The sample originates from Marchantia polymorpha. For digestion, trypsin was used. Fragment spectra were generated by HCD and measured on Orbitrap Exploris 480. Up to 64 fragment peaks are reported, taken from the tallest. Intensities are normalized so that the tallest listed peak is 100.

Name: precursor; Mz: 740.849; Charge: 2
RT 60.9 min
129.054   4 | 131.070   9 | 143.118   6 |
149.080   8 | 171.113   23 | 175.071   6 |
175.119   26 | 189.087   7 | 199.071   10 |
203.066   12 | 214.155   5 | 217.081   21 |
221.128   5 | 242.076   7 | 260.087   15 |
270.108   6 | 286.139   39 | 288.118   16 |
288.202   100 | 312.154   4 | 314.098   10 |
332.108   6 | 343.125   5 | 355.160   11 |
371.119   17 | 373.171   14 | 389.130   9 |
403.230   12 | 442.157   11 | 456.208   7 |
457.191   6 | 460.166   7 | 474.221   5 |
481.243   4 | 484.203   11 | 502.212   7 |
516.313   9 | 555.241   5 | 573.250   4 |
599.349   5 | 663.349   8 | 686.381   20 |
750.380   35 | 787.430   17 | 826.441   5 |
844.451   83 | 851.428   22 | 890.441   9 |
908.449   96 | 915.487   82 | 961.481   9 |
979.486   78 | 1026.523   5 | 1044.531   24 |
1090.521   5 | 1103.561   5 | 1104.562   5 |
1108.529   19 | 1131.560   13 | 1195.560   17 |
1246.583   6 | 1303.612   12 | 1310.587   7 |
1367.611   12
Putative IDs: {"LGDSEAGTSM(ox)LDIR": 0.99}
Elemental formula: C59H101N17O25S; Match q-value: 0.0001; Measured neutral mass: 1479.683 Da
Peak assignments: y1 (175.12) | y2 (288.20) | y3 (403.23) | y4 (516.31) | y5 (663.35) | y6 (750.38) | y7 (851.43) | y8 (908.45) | y9 (979.49) | y10 (1108.53) | y11 (1195.56) | y12 (1310.59) | y13 (1367.61) | b2 (171.11) | b3 (286.14) | b4 (373.17) | b5 (502.21) | b6 (573.25) | y5-64 (599.35) | y6-64 (686.38) | y7-64 (787.43) | y8-64 (844.45) | y8-18 (890.44) | y9-64 (915.49) | y9-18 (961.48) | y9-18^2 (481.24) | y10-64 (1044.53) | y10-18 (1090.52) | y11-64 (1131.56) | y12-64 (1246.58) | y13-64 (1303.61) | b4-18 (355.16) | b5-18 (484.20) | b6-18 (555.24) | a2 (143.12) | a5 (474.22) | internal-DS-28 (175.07) | internal-TS (189.09) | internal-SE-18 (199.07) | internal-DS (203.07) | internal-SE (217.08) | internal-GDS-18 (242.08) | internal-GDS (260.09) | internal-SEA-18 (270.11) | internal-SEA (288.12) | internal-DSE-18 (314.10) | internal-DSE (332.11) | internal-GDSE (389.13)